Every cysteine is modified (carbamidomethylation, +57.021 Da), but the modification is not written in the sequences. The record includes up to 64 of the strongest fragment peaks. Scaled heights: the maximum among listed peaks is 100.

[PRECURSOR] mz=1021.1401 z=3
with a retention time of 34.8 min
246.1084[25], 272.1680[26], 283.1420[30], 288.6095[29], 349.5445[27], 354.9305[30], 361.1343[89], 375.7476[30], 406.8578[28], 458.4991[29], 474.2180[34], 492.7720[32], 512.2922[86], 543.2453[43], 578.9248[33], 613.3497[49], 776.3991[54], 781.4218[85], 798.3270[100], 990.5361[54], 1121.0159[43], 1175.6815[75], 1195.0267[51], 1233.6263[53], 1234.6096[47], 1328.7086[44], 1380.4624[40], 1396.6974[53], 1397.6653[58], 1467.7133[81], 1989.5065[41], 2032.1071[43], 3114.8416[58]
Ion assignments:
b3: 246.1084
b4: 361.1343
b5: 474.2180
y4: 512.2922
b6-H2O: 543.2453
y5: 613.3497
y6: 776.3991
y8: 990.5361
y18(2+): 1121.0159
y10: 1233.6263
y11: 1396.6974
y12: 1467.7133
Sequence: SSADLSIFYSCSFEAYQDTLYTHSLR
Certainty: good
Not ruled out: none
Modified residues: only the fixed ones | Formula: C136H197N33O46S | Calculated mass: 3060.3811 Da | Mass error: +5.7 ppm | Intensity explained: 42% | Backbone bonds with an ion: 11 of 25 | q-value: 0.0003 | Neutral mass: 3060.398 Da

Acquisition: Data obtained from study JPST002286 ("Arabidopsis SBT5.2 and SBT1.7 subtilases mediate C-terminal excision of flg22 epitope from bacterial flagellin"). Experimental condition: organism: Arabidopsis thaliana; strain: Columbia; material: native 2D gel piece of submerged culture medium; genotype: wild type; medium: B5 liquid medium with 1% sucrose; extract: in-gel Lys-C/trypsin digest. Enzyme used for proteolysis: trypsin. Run on Q Exactive, fragmented with HCD.